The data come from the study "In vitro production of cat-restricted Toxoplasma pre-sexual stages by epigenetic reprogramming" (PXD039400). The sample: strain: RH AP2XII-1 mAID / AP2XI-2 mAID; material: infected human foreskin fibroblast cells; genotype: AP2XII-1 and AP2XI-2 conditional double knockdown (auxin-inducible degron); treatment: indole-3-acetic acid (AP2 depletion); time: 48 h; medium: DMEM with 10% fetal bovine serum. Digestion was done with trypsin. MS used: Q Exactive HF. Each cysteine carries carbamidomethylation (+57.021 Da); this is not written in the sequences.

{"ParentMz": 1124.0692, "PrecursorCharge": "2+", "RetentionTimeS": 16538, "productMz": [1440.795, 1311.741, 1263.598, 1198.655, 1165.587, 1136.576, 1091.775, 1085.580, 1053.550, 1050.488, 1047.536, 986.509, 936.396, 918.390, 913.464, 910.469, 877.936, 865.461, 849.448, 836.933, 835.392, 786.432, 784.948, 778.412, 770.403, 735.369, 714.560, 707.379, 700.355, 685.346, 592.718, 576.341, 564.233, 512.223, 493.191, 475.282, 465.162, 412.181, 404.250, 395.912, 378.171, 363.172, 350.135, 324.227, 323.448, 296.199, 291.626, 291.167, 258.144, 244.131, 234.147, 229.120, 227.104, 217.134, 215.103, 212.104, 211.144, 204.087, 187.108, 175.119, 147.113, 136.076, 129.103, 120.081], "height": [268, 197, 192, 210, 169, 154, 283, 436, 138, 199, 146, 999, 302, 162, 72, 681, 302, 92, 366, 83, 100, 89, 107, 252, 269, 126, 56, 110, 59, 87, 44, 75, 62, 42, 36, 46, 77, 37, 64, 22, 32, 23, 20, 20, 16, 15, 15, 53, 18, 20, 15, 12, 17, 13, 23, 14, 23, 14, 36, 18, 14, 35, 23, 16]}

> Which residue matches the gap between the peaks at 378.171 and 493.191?
The step is 115.020; aspartate (D) has residue mass 115.027 and matches it.

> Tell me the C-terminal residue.
Residue: lysine (K).

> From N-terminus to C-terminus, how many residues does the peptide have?
It contains 21 residues.

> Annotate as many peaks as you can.
147.11 (y1), 234.15 (y2), 291.17 (y3), 404.25 (y4), 475.28 (y5), 576.34 (y6), 707.38 (y7), 778.41 (y8), 849.45 (y9), 986.51 (y10), 1085.58 (y11), 1198.66 (y12), 1311.74 (y13), 1440.80 (y14), 784.95 (y15^2), 215.10 (b2), 378.17 (b3), 493.19 (b4), 564.23 (b5), 936.40 (b8), 735.37 (b13^2), 129.10 (y1-H2O), 918.39 (b8-H2O), 877.94 (b16-H2O^2), 187.11 (a2), 244.13 (internal-DK), 258.14 (internal-KE), 350.14 (internal-YDA), 465.16 (internal-YDAD), 136.08 (Y immonium)

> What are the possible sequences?
DVYDADKELLVHAAMTALGSK
How sure: 99%
Alternative assignments: -

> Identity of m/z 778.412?
The peak at m/z 778.412 belongs to y8, i.e. the last 8 residues (AMTALGSK), charge 1+.